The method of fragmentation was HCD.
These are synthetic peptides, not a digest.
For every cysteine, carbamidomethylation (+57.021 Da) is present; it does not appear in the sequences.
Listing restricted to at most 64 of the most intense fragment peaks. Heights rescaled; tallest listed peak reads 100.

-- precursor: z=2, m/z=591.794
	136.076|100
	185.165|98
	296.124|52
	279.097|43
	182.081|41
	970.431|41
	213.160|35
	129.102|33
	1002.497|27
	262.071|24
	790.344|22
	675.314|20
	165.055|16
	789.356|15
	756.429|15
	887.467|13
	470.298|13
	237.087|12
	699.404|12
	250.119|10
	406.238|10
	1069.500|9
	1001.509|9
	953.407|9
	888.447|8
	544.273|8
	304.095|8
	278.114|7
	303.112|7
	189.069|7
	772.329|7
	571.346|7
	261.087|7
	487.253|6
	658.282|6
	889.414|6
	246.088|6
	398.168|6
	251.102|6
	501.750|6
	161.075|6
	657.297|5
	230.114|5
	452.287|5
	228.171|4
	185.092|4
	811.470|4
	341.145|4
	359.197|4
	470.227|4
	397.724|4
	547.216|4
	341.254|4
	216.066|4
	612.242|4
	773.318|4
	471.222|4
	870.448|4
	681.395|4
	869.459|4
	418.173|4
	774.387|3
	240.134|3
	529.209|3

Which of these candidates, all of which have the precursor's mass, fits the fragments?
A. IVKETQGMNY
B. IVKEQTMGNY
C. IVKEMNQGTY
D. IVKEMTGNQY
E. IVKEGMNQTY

A = IVKETQGMNY.

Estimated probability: 0.99
Peak assignments: 182.081 is y1 | 296.124 is y2 | 612.242 is y5 | 970.431 is y8 | 1069.500 is y9 | 213.160 is b2 | 341.254 is b3 | 470.298 is b4 | 571.346 is b5 | 699.404 is b6 | 756.429 is b7 | 887.467 is b8 | 1001.509 is b9 | 278.114 is y2-H2O | 279.097 is y2-NH3 | 953.407 is y8-NH3 | 452.287 is b4-H2O | 681.395 is b6-H2O | 869.459 is b8-H2O | 870.448 is b8-NH3 | 185.165 is a2 | 161.075 is internal GM-CO | 189.069 is internal GM | 228.171 is internal VK | 230.114 is internal TQ | 303.112 is internal GMN | 418.173 is internal TQGM | 487.253 is internal KETQ | 136.076 is immonium Y